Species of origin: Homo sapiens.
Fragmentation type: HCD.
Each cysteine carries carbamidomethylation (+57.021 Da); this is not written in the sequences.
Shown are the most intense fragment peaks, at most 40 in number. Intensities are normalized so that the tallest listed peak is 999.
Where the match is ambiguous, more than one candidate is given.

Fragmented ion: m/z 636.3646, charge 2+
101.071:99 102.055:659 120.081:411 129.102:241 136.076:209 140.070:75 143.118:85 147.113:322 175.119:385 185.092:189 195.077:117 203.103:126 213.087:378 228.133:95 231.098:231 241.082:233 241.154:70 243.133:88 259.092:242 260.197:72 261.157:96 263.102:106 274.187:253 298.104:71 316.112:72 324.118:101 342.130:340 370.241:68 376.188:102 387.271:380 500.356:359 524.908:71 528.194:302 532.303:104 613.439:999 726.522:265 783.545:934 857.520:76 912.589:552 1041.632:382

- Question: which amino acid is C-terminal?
  R, that is, arginine.

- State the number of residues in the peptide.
  It contains 11 residues.

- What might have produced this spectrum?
  ETEEGILLLVR [99%]

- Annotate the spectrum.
  a1 102.06, y1 175.12, a2 203.10, b2-H2O 213.09, b2 231.10, EE-H2O internal 241.08, EE internal 259.09, y2 274.19, EEG-H2O internal 298.10, EEG internal 316.11, b3-H2O 342.13, y3 387.27, y4 500.36, b5-H2O 528.19, y5 613.44, y6 726.52, y7 783.55, y8 912.59, y9 1041.63

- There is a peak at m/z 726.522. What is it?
  m/z 726.522 is assigned as y6, that is, the last 6 residues (ILLLVR), charge 1+.

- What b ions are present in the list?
  b2.